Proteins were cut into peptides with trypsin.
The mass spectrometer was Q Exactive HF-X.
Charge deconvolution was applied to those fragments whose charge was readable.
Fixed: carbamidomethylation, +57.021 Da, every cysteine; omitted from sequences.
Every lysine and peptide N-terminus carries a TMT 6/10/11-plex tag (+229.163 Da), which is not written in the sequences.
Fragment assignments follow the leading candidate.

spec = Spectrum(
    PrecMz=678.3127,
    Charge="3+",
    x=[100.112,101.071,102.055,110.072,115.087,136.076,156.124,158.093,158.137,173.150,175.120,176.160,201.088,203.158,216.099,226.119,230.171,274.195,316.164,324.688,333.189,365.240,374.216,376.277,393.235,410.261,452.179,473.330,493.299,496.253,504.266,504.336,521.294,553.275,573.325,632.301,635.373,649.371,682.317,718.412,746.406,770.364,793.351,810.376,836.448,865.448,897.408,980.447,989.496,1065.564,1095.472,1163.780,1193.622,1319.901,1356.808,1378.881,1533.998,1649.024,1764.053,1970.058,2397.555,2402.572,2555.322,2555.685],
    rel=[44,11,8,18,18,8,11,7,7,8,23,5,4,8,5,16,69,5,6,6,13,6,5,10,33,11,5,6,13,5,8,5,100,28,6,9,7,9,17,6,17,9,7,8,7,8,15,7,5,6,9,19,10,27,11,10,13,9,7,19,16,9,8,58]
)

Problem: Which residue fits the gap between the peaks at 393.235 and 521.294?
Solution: The spacing of 128.059 matches glutamine (Q), whose residue mass is 128.059.

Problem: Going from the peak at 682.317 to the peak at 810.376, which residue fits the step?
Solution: The difference is 128.059, which corresponds to glutamine (Q), residue mass 128.059.

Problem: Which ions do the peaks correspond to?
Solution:
* 101.071 = imm Q
* 102.055 = imm E
* 136.076 = imm Y
* 158.093 = y1-17
* 175.120 = y1
* 230.171 = cleaved tag
* 316.164 = y3-17
* 333.189 = y3
* 365.240 = a1
* 393.235 = b1
* 493.299 = a2
* 496.253 = y4
* 504.266 = b2-17
* 521.294 = b2
* 553.275 = y5
* 682.317 = y6
* 718.412 = a4
* 746.406 = b4
* 793.351 = y7-17
* 810.376 = y7
* 897.408 = y8
* 980.447 = y9-64
* 989.496 = b6
* 1095.472 = y10-64

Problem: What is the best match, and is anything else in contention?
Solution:
* YQPQQDM(+15.99)SQEGYGTR, firm

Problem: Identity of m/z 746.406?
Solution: m/z 746.406 is identified as b4, representing the first 4 residues (YQPQ), charge 1+.

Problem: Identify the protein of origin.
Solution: AT-rich interactive domain-containing protein 1B (ARID1B, Q8NFD5), residues 708 to 722.

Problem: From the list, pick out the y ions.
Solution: y1, y3, y4, y5, y6, y7 and y8.